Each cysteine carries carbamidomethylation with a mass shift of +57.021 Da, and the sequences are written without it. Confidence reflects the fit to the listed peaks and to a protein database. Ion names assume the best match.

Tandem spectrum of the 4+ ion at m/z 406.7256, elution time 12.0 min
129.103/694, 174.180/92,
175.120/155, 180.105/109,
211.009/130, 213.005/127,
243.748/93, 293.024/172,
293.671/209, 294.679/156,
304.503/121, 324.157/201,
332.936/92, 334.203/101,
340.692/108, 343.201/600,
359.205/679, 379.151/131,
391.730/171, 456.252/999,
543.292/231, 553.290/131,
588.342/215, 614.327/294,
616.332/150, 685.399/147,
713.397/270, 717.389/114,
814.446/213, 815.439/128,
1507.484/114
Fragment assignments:
y1+	175.12
y3+	359.21
y3++	180.11
y5+	588.34
y5++	294.68
y6+	717.39
y7+	814.45
y8++	456.25
y8+++	304.50
b4+	543.29
b5+	614.33
b6+	713.40
a6+	685.40
int. PPE	324.16
Possible peptides:
* RKEEAVPPETKPSR	almost certain
Molecular formula: C69H118N22O23; Precursor mass error: -0.4 ppm; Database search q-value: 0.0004; Precursor neutral mass: 1622.873 Da; Residues whose order the peaks leave open: R1-E4, T10-K11, P12-S13

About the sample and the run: Cleavage enzyme: trypsin. MS/MS on LTQ Orbitrap Elite, fragmentation by HCD.